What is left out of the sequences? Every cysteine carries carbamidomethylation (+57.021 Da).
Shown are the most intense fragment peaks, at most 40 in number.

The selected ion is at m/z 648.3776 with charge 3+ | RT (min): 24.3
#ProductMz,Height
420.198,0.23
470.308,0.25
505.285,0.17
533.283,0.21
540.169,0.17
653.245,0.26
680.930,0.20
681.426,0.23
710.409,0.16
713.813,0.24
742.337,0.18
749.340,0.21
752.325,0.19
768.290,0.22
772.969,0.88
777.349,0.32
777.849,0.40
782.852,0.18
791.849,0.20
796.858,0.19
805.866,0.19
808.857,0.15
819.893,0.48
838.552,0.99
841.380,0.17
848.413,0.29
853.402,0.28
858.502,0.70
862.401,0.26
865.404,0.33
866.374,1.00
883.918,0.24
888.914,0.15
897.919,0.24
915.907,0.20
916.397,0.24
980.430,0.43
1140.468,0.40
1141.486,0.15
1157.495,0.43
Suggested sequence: VQGNPSPVPVIGRPIVGTR [toss-up]
Measured neutral mass: 1942.111 Da
Ions assigned: 772.97 y(15)(2+); 858.50 y(17)(2+); 681.43 y(13)(2+)+i; 680.93 y(13)(2+)

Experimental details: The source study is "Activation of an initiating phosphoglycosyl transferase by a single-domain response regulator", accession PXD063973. The specimen is from Myxococcus xanthus DK 1622. Sample details: strain: DK1622 background; material: cells. Protein cleavage by trypsin. The spectra come from Orbitrap Exploris 480, and fragmentation was by HCD.